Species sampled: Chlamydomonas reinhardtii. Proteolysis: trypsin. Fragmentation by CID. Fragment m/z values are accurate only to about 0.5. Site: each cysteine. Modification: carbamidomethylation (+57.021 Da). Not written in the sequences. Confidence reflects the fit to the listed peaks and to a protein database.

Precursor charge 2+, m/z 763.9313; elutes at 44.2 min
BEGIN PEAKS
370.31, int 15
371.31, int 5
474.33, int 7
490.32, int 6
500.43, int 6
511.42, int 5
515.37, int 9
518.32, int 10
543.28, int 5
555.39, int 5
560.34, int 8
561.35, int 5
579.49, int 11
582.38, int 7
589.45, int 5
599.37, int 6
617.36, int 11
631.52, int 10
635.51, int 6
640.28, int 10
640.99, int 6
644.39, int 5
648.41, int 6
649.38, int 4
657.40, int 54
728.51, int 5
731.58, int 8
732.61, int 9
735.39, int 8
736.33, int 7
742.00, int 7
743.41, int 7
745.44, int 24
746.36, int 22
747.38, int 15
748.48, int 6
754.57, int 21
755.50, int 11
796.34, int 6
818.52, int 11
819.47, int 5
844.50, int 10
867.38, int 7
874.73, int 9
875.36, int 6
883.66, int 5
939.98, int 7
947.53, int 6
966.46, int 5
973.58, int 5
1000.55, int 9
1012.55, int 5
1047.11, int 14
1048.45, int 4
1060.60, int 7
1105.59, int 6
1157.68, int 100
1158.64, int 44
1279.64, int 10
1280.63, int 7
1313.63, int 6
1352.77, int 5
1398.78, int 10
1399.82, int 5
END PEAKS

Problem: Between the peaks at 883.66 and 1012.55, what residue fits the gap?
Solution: The spacing comes out at 128.89. That corresponds to glutamate (E), residue mass 129.04.

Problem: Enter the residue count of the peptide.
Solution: A total of 14 residues.

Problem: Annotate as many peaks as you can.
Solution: [(370.31, "b4"), (371.31, "b4+i"), (515.37, "y4"), (579.49, "y10²⁺"), (644.39, "y5"), (743.41, "y6"), (844.50, "y7"), (883.66, "b9"), (973.58, "y8"), (1012.55, "b10"), (1060.60, "y9"), (1157.68, "y10"), (1158.64, "y10+i"), (1352.77, "b13"), (1398.78, "y13"), (1399.82, "y13+i")]

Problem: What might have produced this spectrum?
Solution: KGALPSETVENLLR
Chance of being right: 99%
Also possible: none close

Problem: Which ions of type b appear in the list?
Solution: b4, b9, b10 and b13.

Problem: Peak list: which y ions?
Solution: y4, y5, y6, y7, y8, y9, y10 and y13.